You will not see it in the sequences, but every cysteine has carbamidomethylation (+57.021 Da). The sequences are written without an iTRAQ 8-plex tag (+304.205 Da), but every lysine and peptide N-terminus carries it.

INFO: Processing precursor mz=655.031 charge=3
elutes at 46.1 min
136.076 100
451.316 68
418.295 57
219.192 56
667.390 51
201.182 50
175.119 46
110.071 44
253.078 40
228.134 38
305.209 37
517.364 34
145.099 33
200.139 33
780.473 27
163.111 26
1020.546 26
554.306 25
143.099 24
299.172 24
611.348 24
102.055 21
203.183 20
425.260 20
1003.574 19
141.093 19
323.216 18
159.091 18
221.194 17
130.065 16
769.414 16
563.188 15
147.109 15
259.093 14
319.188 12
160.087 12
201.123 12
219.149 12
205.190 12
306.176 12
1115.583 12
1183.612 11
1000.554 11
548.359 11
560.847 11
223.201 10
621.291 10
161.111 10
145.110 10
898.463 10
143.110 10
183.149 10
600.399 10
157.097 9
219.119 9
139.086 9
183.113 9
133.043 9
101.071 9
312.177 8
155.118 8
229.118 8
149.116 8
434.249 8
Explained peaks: imm(E) at 102.055 | imm(H) at 110.071 | imm(Y) at 136.076 | y1 at 175.119 | y2 at 312.177 | b1 at 418.295 | y3 at 425.260 | b2 at 517.364 | y4 at 554.306 | b3-H2O at 600.399 | y5 at 667.390 | y6 at 780.473 | y8 at 1000.554 | b7 at 1020.546 | y9 at 1115.583 | b8 at 1183.612
Top hit: LVTTEDGYILELHR
Match confidence: 99%
PTMs: only the fixed ones; Elemental formula: C81[13C]7H143N22[15N]O27; Theoretical neutral mass: 1962.0729 Da; Cleavages seen: 11 of 13; Protein match: Lipase (C7M84_000269, A0A3R7MMP8); Residues: 59-72; Taxon: Penaeus vannamei; Observed mass: 1962.071 Da; Termini: one end was not made by the enzyme; Residues whose order the peaks leave open: T3-E5

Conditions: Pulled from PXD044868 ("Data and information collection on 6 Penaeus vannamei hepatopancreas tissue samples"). Species sampled: Penaeus vannamei. The digestion used trypsin. MS used: Q Exactive HF.